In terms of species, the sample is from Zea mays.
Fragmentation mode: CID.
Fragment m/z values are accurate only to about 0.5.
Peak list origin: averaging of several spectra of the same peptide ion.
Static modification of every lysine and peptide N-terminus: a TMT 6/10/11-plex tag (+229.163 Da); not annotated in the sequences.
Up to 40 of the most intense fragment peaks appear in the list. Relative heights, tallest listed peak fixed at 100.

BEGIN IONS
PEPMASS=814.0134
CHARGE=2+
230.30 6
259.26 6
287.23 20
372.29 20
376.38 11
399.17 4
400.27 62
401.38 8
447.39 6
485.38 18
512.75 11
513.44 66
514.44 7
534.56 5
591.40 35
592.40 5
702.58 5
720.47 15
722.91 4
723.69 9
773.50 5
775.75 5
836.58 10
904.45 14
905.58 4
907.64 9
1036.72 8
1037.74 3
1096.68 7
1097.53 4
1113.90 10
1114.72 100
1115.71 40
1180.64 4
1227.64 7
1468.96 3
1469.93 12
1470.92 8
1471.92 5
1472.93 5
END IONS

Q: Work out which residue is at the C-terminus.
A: Lysine, written K.

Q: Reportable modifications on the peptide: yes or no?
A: No, none.

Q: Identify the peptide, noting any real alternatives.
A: GLIPLLAEGSAK, probability 99%

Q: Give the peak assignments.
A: 259.26 a1, 287.23 b1, 372.29 a2, 376.38 y1, 400.27 b2, 401.38 b2 iso1, 447.39 y2, 485.38 a3, 513.44 b3, 514.44 b3 iso1, 534.56 y3, 591.40 y4, 702.58 y5-H2O, 720.47 y5, 723.69 b5, 773.50 y6-H2O, 836.58 b6, 904.45 y7, 905.58 y7 iso1, 907.64 b7, 1036.72 b8, 1037.74 b8 iso1, 1096.68 y9-H2O, 1097.53 y9-H2O iso1, 1114.72 y9, 1115.71 y9 iso1, 1180.64 b10

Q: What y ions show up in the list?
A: y1, y2, y3, y4, y5, y7 and y9.